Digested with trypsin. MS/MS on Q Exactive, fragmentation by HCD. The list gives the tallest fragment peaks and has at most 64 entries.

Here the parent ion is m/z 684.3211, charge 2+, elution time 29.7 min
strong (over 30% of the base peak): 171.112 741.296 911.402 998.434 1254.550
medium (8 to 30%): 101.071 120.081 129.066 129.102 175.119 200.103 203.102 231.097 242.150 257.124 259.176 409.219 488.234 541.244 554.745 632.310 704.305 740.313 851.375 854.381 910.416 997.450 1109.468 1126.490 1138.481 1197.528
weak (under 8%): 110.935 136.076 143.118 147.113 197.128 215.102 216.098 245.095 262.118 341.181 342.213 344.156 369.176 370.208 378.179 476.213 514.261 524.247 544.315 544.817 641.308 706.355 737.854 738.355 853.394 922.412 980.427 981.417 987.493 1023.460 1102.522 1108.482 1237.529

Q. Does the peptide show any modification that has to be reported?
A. Yes, record carbamidomethylation on C9 and deamidation on N10.

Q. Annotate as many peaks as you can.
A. imm. Q = 101.071; imm. F = 120.081; int. GA = 129.066; a2 = 143.118; b2 = 171.112; y1 = 175.119; int. AQ = 200.103; int. QS = 216.098; b3 = 242.150; int. GAQ = 257.124; a4 = 342.213; int. GAQS = 344.156; b4 = 370.208; y3 = 409.219; b6 = 514.261; y4 = 524.247; y10-H2O 2+ = 554.745; y6 = 741.296; y7 = 854.381; y8 = 911.402; y9-H2O = 980.427; y9 = 998.434; y10-H2O = 1108.482; y10-NH3 = 1109.468; y10 = 1126.490; y11 = 1197.528; y12-NH3 = 1237.529; y12 = 1254.550

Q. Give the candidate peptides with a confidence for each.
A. IGAQSGLGC(cam)N(deam)SFR
Reliability: 99%

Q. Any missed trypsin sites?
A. Count: 0.

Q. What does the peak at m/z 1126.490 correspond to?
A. At m/z 1126.490 the ion is y10, which denotes the last 10 residues (QSGLGCNSFR), charge 1+.

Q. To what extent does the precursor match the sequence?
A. The m/z calculates to 684.3223, so the error is -1.7 ppm.